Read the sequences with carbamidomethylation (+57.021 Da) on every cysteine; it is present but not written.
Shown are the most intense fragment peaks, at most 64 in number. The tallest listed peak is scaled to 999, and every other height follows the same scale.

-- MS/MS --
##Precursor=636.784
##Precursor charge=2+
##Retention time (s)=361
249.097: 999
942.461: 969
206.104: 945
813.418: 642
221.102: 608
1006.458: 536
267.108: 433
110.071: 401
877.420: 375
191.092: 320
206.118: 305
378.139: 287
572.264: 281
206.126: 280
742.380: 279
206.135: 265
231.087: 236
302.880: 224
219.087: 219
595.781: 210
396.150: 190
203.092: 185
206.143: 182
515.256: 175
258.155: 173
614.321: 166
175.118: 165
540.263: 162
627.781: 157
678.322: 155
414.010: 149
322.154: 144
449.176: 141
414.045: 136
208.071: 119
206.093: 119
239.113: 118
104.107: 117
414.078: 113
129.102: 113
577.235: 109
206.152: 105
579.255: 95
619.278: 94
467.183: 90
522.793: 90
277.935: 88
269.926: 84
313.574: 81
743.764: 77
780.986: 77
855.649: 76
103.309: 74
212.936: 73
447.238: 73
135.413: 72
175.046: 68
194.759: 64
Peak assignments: y1 (175.118), y2 (322.154), y4 (579.255), y5 (678.322), y7 (877.420), y8 (1006.458), y9²⁺ (572.264), b2 (267.108), b3 (396.150), b4 (467.183), y2-CH4SO (258.155), y4-CH4SO (515.256), y5-CH4SO (614.321), y6-CH4SO (742.380), y7-CH4SO (813.418), y8-CH4SO (942.461), y9-CH4SO²⁺ (540.263), b2-H2O (249.097), b3-H2O (378.139), b4-H2O (449.176), b5-H2O (577.235), a2 (239.113), parent-H2O²⁺ (627.781), H immonium (110.071)
Candidates, best first:
  (+42.01)-SHEAQVQEM(+15.99)R	good
Modifications: acetylation on the N-terminus and oxidation on M9
Molecular formula: C50H81N17O20S
Calculated monoisotopic mass: 1271.5564 Da
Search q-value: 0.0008
Protein: Myosin-11 (Myh11, O08638)
Position in protein: 1189-1198
Organism: Mus musculus
Order taken from the database: Q7-E8

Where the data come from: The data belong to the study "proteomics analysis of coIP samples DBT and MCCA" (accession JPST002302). Material from Mus musculus was analysed. Sample conditions: treatment: anti-MCCA antibody pull-down. The protease used was trypsin. Recorded with HCD fragmentation (instrument: Q Exactive).